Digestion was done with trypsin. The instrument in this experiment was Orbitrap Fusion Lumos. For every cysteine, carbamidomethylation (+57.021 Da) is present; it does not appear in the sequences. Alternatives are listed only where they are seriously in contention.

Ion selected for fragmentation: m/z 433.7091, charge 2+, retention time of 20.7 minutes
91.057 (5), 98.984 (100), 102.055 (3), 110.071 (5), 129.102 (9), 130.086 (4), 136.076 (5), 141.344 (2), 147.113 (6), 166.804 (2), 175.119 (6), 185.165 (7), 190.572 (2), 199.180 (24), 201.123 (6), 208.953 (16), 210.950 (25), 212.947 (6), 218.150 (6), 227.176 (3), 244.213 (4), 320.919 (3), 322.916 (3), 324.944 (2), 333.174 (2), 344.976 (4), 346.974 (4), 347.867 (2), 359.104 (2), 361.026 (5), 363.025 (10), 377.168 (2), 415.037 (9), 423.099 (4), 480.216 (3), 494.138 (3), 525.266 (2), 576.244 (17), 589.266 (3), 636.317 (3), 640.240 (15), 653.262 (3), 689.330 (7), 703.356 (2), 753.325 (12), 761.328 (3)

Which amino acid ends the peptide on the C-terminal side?
Residue: lysine (K).

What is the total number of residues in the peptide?
Number of residues: 7.

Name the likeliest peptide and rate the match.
{"IICM(ox)DAK": "confident"}

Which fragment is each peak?
129.102	y1-H2O
130.086	y1-NH3
147.113	y1
199.180	a2
201.123	y2-NH3
218.150	y2
227.176	b2
333.174	y3
377.168	y6++
423.099	internal CM(ox)D
480.216	y4
494.138	internal CM(ox)DA
576.244	y5-CH4SO
640.240	y5
689.330	y6-CH4SO
753.325	y6

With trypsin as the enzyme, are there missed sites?
Zero.

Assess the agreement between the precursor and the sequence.
With a calculated m/z of 433.7092, the error comes to -0.1 ppm.

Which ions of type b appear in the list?
b2.